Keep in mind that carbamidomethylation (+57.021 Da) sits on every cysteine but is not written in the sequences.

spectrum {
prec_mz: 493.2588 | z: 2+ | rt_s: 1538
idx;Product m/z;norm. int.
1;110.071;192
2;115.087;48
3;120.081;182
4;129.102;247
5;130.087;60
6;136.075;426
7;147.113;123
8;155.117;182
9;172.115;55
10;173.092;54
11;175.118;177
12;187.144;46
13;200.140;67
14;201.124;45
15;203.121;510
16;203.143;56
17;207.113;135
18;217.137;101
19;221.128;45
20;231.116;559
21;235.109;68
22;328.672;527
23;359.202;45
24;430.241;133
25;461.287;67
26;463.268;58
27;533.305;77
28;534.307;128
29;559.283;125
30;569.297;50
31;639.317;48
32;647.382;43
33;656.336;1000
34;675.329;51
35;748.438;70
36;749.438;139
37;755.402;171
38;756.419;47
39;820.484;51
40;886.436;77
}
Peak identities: 203.121 = a(2), 207.113 = y(4)-NH3²⁺, 231.116 = b(2), 328.672 = y(6)²⁺, 359.202 = y(3), 430.241 = y(4), 559.283 = y(5), 656.336 = y(6), 755.402 = y(7), 886.436 = y(8)
Peptide call: VMVPEAPRS 99%
Mods: none
Molecular formula: C42H72N12O13S
Calculated mass: 984.5063 Da
Bonds covered: 6 of 8
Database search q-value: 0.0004
Source protein: Hydroxyacyl-thioester dehydratase type 2 (Rpp14, J3QMX0)
Order taken from the database: P7-S9

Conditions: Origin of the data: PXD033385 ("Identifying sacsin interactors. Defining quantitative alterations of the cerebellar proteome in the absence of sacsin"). The study covers Homo sapiens and Mus musculus. The sample: strain: C57BL/6; material: cerebellum; genotype: Sacs knockout; extract: whole tissue lysate (8 M urea); method: Orbitrap Exploris 480. Proteolysis: trypsin. How were the ions fragmented? By HCD.